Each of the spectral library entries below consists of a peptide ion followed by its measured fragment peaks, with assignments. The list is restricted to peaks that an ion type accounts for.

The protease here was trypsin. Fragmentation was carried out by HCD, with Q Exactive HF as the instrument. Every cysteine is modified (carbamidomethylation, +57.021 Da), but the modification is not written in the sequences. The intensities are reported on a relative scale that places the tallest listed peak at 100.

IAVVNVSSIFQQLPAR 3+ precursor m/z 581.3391
120.081 100 Imm-F
157.134 25 a2
169.097 6 int. PA
171.113 4 int. AV
171.149 4 int. VV-CO
175.119 43 y1
185.128 35 b2
186.124 9 int. VN-CO
199.144 5 int. VV
214.118 28 int. VN
246.155 6 y2
257.123 4 int. QQ
276.134 21 int. FQ
284.198 27 b3
313.188 16 int. VVN
326.182 32 y3-NH3
343.209 90 y3
383.266 7 b4
384.224 4 int. AVVN
404.192 6 int. FQQ
412.257 5 int. VVNV
456.294 61 y4
480.278 7 b5-NH3
497.308 26 b5
579.352 6 b6-NH3
584.350 92 y5
596.378 20 b6
665.391 7 b7-H2O
695.380 31 y6-NH3
712.410 92 y6
752.433 7 b8-H2O
842.457 7 y7-NH3
859.478 89 y7
972.569 8 y8
1059.598 24 y9
1146.625 24 y10
1147.632 26 y10 isotope
Assignment confidence: almost certain

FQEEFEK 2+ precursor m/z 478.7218
84.045 7 Imm-E-H2O
84.081 12 Imm-K-NH3
101.072 4 Imm-Q
102.055 7 Imm-E
120.081 100 Imm-F
129.102 16 y1-H2O
130.087 7 y1-NH3
147.113 11 y1
240.097 2 int. QE-H2O
241.080 3 int. EE-H2O
249.123 2 int. EF-CO
258.108 1 int. QE
258.145 5 y2-H2O
259.091 2 int. EE
259.109 3 b2-NH3
277.117 4 int. EF
388.151 2 b3-NH3
406.160 1 int. EEF
423.225 6 y3
552.267 3 y4
663.296 3 y5-H2O
681.310 5 y5
792.343 5 y6-NH3
809.368 2 y6
Assignment confidence: almost certain

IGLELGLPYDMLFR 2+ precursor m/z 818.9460
120.081 17 Imm-F
136.076 14 Imm-Y
143.118 7 a2
171.113 12 b2
175.119 12 y1
284.197 10 b3
300.156 15 int. GLE
413.240 14 b4
566.310 21 y4
941.455 100 y7
1111.566 72 y9
Assignment confidence: almost certain

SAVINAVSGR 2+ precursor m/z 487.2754
72.082 100 Imm-V
86.097 62 Imm-L/I
87.056 5 Imm-N
112.087 3 Imm-R-NH3
131.082 28 a2
143.118 5 int. AV-CO
158.092 7 y1-NH3
159.076 46 b2
171.113 2 int. AV
175.119 17 y1
185.165 23 int. VI-CO
186.087 5 int. NA
187.107 2 int. VS
213.159 7 int. VI
228.134 7 int. IN
232.141 5 y2
240.135 3 b3-H2O
258.145 43 b3
285.157 5 int. NAV
299.170 6 int. INA
302.146 5 y3-NH3
319.172 14 y3
418.241 17 y4
489.278 21 y5
586.293 7 y6-NH3
603.320 59 y6
699.378 2 y7-NH3
716.405 36 y7
815.474 8 y8
Assignment confidence: almost certain

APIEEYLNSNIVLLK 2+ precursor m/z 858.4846
129.102 38 y1-H2O
130.087 21 y1-NH3
136.076 29 Imm-Y
141.102 63 a2
147.113 30 y1
169.097 100 b2
183.149 79 int. PI-CO
211.145 44 int. PI
215.139 19 int. IE-CO
228.134 12 int. LN
243.134 20 int. IE
259.092 11 int. EE
260.197 44 y2
264.169 19 b3-H2O
282.181 33 b3
315.167 10 int. LNS
340.187 65 int. PIE
373.280 43 y3
383.227 11 a4
411.224 46 b4
422.156 10 int. EEY
429.209 28 int. LNSN
469.231 38 int. PIEE
472.348 47 y4
540.266 49 b5
632.290 9 int. PIEEY
675.332 25 a6
703.329 28 b6
786.509 29 y7
788.415 8 a7
816.417 11 b7
900.556 89 y8
1013.640 67 y9
1131.543 12 b10
1176.711 53 y10
1244.622 26 b11
1305.749 56 y11
1434.790 57 y12
1547.872 25 y13
Assignment confidence: almost certain

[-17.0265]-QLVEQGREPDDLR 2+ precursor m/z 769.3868
158.093 6 y1-NH3
175.119 16 y1
185.092 1 int. PD-CO
201.124 2 int. VE-CO
213.087 5 int. PD
229.117 2 int. VE
240.098 3 int. EQ-H2O
258.107 2 int. EQ
271.176 2 y2-NH3
288.203 100 y2
296.196 2 a3
324.195 3 b3
403.231 12 y3
453.234 1 b4
543.268 6 y9++
615.310 9 y5
760.375 2 precursor-H2O++
760.873 3 precursor-NH3++
794.406 3 b7
923.450 6 b8
940.443 4 y8-NH3
1135.534 14 b10
1250.564 52 b11
1363.633 2 b12
Assignment confidence: almost certain